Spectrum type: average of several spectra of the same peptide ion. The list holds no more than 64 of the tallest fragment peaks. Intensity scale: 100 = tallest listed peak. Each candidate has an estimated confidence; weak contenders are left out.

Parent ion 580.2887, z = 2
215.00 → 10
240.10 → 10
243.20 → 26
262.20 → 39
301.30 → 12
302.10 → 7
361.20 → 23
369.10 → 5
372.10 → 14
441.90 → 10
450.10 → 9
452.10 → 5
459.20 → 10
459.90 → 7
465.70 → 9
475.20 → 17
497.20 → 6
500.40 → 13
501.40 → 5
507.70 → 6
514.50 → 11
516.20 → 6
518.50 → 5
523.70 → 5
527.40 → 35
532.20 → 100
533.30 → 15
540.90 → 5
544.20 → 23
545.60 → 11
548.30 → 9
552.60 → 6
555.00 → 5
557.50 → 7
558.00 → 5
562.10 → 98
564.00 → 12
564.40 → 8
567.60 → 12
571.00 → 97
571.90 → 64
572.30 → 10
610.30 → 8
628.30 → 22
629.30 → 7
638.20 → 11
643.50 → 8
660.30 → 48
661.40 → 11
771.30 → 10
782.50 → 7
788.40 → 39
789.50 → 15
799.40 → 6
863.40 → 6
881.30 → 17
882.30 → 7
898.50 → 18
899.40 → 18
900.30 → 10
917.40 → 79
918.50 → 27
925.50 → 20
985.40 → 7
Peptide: LEEQQGNVSR (99%)
Formula: C46H78N16O19; Monoisotopic mass: 1158.5629 Da; Matched intensity: 59%; Bond coverage: 9 of 9; Taxon: Schizosaccharomyces pombe; Residues the ladder does not order: none
Identified fragments: 215.00 -> a2, 243.20 -> b2, 262.20 -> y2, 361.20 -> y3, 372.10 -> b3, 459.20 -> y8++, 475.20 -> y4, 500.40 -> b4, 501.40 -> b4 isotope, 523.70 -> y9++, 532.20 -> y5, 533.30 -> y5 isotope, 571.00 -> parent-H2O++, 610.30 -> b5-H2O, 628.30 -> b5, 629.30 -> b5 isotope, 660.30 -> y6, 661.40 -> y6 isotope, 771.30 -> y7-NH3 or a7, 782.50 -> b7-NH3, 788.40 -> y7, 789.50 -> y7 isotope, 799.40 -> b7, 881.30 -> b8-NH3, 882.30 -> b8-NH3 isotope, 898.50 -> b8, 917.40 -> y8, 918.50 -> y8 isotope, 985.40 -> b9

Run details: Organism: Schizosaccharomyces pombe. These are CID spectra. Expect fragment mass errors of up to 0.5 m/z.